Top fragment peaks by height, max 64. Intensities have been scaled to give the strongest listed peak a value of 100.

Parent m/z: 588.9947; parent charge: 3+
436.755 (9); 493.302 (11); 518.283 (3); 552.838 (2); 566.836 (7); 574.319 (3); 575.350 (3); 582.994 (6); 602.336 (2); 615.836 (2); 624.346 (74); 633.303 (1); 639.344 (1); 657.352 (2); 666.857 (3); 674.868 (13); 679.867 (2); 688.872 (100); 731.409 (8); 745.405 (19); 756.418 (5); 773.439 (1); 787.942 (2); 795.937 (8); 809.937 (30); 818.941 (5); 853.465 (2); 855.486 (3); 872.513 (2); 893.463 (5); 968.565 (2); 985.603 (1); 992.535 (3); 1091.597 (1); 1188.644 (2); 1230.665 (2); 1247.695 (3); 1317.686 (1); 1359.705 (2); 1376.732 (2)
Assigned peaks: 436.755: b7++ | 493.302: b8++ | 518.283: y4 | 566.836: b9++ | 582.994: precursor-H2O+++ | 615.836: b10-NH3++ | 624.346: b10++ | 633.303: y5 | 657.352: b5-NH3 | 679.867: b11-H2O++ | 688.872: b11++ | 745.405: b12++ | 756.418: b6-NH3 | 773.439: b6 | 795.937: y13-H2O++ | 809.937: b13++ | 855.486: b7-NH3 | 872.513: b7 | 893.463: y7 | 968.565: b8-NH3 | 985.603: b8 | 992.535: y8 | 1091.597: y9 | 1230.665: b10-NH3 | 1247.695: b10 | 1359.705: b11-NH3 | 1376.732: b11
Proposed sequence: RRPYTVVLFDEIEK
Assignment confidence: 99%
Other possibilities: none in contention
Modifications: none; Calculated monoisotopic mass: 1763.9570 Da; Precursor mass error: +3.0 ppm; Bond coverage: 9 of 13; From protein: Chaperone protein ClpC1, chloroplastic (CLPC1, Q9FI56); Position in protein: 708-721; Stretches of unproven order: R1-T5

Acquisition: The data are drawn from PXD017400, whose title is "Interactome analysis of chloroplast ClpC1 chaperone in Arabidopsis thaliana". Sample species: Arabidopsis thaliana. The digestion used trypsin. The mass spectrometer used for acquisition was Q Exactive.